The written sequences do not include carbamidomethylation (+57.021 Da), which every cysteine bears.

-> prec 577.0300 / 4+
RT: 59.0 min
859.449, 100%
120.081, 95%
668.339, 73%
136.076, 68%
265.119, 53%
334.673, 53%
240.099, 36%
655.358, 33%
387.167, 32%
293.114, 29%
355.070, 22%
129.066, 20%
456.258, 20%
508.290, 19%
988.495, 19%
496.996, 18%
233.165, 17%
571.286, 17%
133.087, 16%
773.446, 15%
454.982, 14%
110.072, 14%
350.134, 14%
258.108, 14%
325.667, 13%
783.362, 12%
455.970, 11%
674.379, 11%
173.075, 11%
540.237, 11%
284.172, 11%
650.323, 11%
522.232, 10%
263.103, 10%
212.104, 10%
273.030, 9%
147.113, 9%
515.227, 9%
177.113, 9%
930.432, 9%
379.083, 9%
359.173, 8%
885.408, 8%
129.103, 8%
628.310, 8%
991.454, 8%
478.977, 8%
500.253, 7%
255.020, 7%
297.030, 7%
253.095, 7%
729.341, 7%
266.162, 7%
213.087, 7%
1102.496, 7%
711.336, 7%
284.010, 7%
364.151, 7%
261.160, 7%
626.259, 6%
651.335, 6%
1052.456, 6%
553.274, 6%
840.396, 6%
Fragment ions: 110.07 -> imm(H); 120.08 -> imm(F); 129.10 -> y1-H2O; 136.08 -> imm(Y); 147.11 -> y1; 213.09 -> internal-DP; 233.17 -> internal-FL-CO; 240.10 -> b2-H2O; 253.10 -> internal-HD; 258.11 -> b2; 261.16 -> internal-FL; 263.10 -> internal-FD; 266.16 -> y2-H2O; 284.17 -> y2; 325.67 -> y6-H2O++; 334.67 -> y6++; 364.15 -> internal-TFD; 387.17 -> b3-H2O; 456.26 -> y4; 500.25 -> b4-H2O; 515.23 -> internal-YVHD; 522.23 -> internal-PDTAH; 553.27 -> y5-H2O; 571.29 -> y5; 628.31 -> b5-H2O; 650.32 -> y6-H2O; 668.34 -> y6; 783.36 -> y7; 885.41 -> y15-NH3++; 930.43 -> y8
Proposed sequence: EQFLQYVHDITFDPDTAHK picked at isotope +1
Probability: 0.90
Mods: none; Matched intensity: 53%; Species: Homo sapiens; Measured neutral mass: 2304.091 Da (M+1 peak); Stretches of unproven order: E1-Q2, F3-T11, T16-A17

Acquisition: Sample source (organism): Homo sapiens. Digestion of the proteins employed trypsin. Note that fragmentation was by HCD.